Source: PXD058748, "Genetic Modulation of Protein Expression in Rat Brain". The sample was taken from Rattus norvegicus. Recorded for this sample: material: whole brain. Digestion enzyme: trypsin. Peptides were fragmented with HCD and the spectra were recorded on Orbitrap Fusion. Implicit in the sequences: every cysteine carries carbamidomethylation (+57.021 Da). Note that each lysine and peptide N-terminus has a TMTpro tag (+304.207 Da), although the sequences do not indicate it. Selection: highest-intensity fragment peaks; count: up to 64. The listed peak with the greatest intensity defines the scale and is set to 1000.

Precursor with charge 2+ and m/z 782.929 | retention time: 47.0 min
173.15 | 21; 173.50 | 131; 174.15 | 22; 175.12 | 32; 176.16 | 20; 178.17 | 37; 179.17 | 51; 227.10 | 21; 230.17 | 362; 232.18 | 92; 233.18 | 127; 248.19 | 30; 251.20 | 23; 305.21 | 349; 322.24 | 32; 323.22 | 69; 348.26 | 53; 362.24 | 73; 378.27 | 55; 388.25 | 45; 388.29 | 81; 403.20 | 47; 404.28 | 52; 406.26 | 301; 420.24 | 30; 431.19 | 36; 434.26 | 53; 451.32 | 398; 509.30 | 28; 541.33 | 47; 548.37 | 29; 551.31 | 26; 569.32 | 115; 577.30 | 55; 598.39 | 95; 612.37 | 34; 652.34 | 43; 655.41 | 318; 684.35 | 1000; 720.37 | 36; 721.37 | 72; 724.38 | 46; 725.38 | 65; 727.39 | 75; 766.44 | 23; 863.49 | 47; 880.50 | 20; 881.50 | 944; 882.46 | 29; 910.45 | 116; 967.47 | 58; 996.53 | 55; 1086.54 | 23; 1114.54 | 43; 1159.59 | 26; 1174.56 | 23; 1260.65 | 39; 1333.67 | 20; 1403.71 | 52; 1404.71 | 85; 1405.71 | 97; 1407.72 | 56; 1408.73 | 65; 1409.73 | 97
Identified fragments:
227.10: PE internal
305.21: intact tag
378.27: a1
406.26: b1
431.19: PEGF internal
451.32: y1
541.33: a2
551.31: b2-H2O
569.32: b2
598.39: y2
655.41: y3
684.35: b3
766.44: y4-H2O
863.49: y5-H2O
881.50: y5
882.46: a5
910.45: b5
967.47: b6
996.53: y6
1086.54: a7
1114.54: b7
1159.59: y7
Leading candidate: TYDPEGFK
Confidence: 99%
Calculated monoisotopic mass: 1563.8430 Da; Bonds covered: 6 of 7; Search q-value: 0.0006; Protein's organism: Rattus norvegicus; Measured neutral mass: 1563.843 Da